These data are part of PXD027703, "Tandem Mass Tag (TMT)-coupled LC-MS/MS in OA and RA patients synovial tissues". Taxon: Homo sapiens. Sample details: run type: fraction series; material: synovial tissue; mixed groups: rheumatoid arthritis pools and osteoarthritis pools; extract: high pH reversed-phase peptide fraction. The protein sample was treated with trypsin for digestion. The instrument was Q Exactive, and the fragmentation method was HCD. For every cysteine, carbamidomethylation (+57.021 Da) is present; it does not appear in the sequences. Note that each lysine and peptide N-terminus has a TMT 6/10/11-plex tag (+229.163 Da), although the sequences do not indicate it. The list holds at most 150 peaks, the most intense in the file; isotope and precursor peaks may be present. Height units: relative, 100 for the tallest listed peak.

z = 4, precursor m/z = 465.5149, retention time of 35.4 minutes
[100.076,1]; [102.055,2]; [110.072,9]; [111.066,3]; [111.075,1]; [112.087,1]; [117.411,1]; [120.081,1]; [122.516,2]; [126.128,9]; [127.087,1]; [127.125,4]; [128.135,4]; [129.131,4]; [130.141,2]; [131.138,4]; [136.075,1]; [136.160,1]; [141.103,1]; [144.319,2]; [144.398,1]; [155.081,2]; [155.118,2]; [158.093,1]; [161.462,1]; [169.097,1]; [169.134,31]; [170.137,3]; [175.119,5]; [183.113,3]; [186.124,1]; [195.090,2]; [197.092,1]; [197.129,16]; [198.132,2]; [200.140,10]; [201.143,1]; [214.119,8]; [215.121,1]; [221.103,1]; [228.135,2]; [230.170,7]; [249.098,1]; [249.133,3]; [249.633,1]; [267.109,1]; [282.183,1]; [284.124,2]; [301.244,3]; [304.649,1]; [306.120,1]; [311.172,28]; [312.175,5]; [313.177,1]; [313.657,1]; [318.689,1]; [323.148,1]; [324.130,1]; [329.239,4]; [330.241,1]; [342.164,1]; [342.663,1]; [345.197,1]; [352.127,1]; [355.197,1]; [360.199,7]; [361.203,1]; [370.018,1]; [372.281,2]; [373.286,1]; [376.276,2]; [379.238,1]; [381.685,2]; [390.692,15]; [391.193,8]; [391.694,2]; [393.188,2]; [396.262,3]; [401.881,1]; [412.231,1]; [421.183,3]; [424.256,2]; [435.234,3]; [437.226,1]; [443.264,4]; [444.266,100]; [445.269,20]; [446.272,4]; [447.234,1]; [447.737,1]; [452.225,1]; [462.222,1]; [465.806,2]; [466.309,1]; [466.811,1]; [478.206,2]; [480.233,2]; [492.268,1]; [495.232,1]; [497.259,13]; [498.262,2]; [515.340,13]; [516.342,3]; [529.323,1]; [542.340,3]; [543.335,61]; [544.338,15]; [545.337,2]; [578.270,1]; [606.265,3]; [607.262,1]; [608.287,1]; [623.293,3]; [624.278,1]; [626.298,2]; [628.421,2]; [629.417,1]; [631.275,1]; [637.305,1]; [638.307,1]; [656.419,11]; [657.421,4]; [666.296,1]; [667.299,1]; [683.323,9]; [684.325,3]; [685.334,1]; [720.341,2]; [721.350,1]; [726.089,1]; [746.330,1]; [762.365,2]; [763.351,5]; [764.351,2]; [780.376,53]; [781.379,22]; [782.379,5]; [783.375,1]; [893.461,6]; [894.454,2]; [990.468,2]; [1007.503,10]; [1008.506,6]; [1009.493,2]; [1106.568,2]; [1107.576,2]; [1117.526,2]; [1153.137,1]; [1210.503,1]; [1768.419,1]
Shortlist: {"VDVIPVNLPGEHGQR": "almost certain"}
Modified residues: only the fixed ones
Molecular formula: C79[13C]4H136N23[15N]O24
Calculated mass: 1858.0264 Da
Share of listed intensity explained: 90%
Source protein: Fibronectin (FN1, P02751)
Residues: 939-953
Precursor neutral mass: 1858.030 Da
Ions assigned:
102.055 Imm-E
110.072 Imm-H
111.075 Imm-H 13C
112.087 Imm-R-NH3
126.128 reporter ion
127.087 int. PG-CO
127.125 reporter ion
128.135 reporter ion
129.131 reporter ion
130.141 reporter ion
131.138 reporter ion
155.081 int. PG
158.093 y1-NH3
169.134 int. PV-CO
170.137 int. PV-CO 13C
175.119 y1
186.124 int. VN-CO
195.090 int. HG
197.129 int. PV
198.132 int. PV 13C
200.140 int. NL-CO
201.143 int. NL-CO 13C
214.119 int. VN
215.121 int. VN 13C
228.135 int. NL
230.170 intact tag
249.098 int. EH-H2O
249.133 y4++
249.633 y4++ 13C
267.109 int. EH
284.124 int. PGE
301.244 a1
304.649 y5-H2O++
306.120 int. GEH-H2O
311.172 int. PVN
312.175 int. PVN 13C
313.177 int. PVN 13C2
313.657 y5++
323.148 int. HGQ
324.130 int. GEH
329.239 b1
330.241 b1 13C
342.164 y6++
342.663 y6++ 13C
360.199 y3
361.203 y3 13C
381.685 y7-H2O++
390.692 y7++
391.193 y7++ 13C
391.694 y7++ 13C2
401.881 y11+++
421.183 int. PGEH
424.256 int. IPVN
444.266 b2
445.269 b2 13C
446.272 b2 13C2
447.234 y8++
447.737 y8++ 13C
478.206 int. PGEHG
480.233 y4-NH3
497.259 y4
498.262 y4 13C
515.340 a3
516.342 a3 13C
543.335 b3
544.338 b3 13C
545.337 b3 13C2
606.265 int. PGEHGQ
608.287 y5-H2O
626.298 y5
628.421 a4
656.419 b4
657.421 b4 13C
666.296 y6-NH3
667.299 y6-NH3 13C
683.323 y6
684.325 y6 13C
685.334 y6 13C2
762.365 y7-H2O
763.351 y7-NH3
764.351 y7-NH3 13C
780.376 y7
781.379 y7 13C
782.379 y7 13C2
893.461 y8
990.468 y9-NH3
1007.503 y9
1008.506 y9 13C
1106.568 y10
1107.576 y10 13C